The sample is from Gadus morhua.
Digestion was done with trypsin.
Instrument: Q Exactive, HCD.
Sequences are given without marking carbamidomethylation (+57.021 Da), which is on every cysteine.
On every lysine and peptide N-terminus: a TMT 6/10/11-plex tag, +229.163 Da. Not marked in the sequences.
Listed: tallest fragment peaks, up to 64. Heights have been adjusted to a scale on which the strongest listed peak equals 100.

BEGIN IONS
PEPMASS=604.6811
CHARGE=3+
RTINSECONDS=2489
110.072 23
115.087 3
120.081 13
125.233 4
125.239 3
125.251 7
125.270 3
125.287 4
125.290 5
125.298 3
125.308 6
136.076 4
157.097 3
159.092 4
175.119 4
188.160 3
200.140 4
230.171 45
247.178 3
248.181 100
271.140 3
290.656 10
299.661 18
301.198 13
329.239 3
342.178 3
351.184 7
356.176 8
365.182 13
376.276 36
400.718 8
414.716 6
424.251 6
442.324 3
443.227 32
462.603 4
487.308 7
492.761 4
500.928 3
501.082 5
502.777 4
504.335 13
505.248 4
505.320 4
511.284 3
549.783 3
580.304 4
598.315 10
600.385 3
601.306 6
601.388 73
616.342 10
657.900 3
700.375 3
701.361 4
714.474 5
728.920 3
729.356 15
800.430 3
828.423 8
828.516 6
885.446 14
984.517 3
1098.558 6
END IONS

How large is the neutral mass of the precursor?
1811.021 Da, found by subtracting 1.00728 from the m/z and multiplying the difference by 3.

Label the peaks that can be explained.
376.276	y1 +K
504.335	y2 +Q
601.388	y3 +P
301.198	y3++
714.474	y4 +L
828.516	y5 +N
424.251	b2 +GH
511.284	b3 +S
598.315	b4 +S
299.661	b4++
729.356	b5 +M
365.182	b5++
828.423	b6 +V
414.716	b6++
885.446	b7 +G
443.227	b7++
984.517	b8 +V
492.761	b8++
1098.558	b9 +N
549.783	b9++
487.308	y2-NH3
580.304	b4-H2O
290.656	b4-H2O++
356.176	b5-H2O++
701.361	a5
800.430	a6
157.097	int. VG
271.140	int. GVN
110.072	imm H
230.171	cleaved tag

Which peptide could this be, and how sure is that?
GHSSMVGVNLPQK
Confidence: 99%
Other candidates: none

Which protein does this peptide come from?
Phosphoglycerate kinase (A0A8C5AZW4), residues 235 to 247 (other genes whose proteins hold it: 4).

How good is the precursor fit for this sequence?
theoretical_mz=604.6783; error=+4.7 ppm.

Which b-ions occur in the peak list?
b2, b3, b4, b5, b6, b7, b8 and b9.